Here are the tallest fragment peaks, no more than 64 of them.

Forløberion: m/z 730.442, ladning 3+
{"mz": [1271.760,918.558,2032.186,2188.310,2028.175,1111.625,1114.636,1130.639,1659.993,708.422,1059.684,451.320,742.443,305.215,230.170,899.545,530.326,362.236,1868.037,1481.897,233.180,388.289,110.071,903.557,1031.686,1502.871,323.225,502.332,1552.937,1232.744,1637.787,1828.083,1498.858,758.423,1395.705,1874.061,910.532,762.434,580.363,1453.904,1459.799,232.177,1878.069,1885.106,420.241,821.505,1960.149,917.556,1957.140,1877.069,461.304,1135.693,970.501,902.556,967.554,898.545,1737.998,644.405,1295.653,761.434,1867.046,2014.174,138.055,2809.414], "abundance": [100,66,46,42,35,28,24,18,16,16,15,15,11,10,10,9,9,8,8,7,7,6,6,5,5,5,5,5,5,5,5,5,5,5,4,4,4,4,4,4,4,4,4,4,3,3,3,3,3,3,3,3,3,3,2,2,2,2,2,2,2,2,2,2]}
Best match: [TMTpro]-GPAPK[TMTpro]PDPLAGEK[TMTpro] [confident]
PTMs: a TMTpro tag on the N-terminus, a TMTpro tag on K5 and a TMTpro tag on K13; Monoisotopic mass: 2188.3037 Da; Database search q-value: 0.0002; Organism: Rattus norvegicus; Residues the ladder does not order: P2-A3, P4-K5, P6-D7
Peak identities: 1271.76: b7 | 918.56: y6 | 1130.64: y8 | 1659.99: y10 | 708.42: y4 | 1059.68: b5 | 451.32: y1 | 742.44: int(PK[TMTpro]PD) | 305.22: intact tag | 530.33: b3 | 362.24: b1 | 1481.90: b9 | 1031.69: a5 | 502.33: a3 | 1552.94: b10 | 1828.08: y12 | 910.53: int(PAPK[TMTpro]PD) | 580.36: y2 | 1453.90: a9 | 821.51: y5

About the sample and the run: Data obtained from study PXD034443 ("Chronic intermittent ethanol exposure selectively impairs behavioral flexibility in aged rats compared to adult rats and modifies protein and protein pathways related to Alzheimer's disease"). The sample under study is from Rattus norvegicus. Sample conditions: material: hippocampus; time: aged (70 weeks old at start); tmt mix: ethanol gavage and water gavage rats; fraction: 7. The proteins had been digested by trypsin. Data were collected on Q Exactive HF.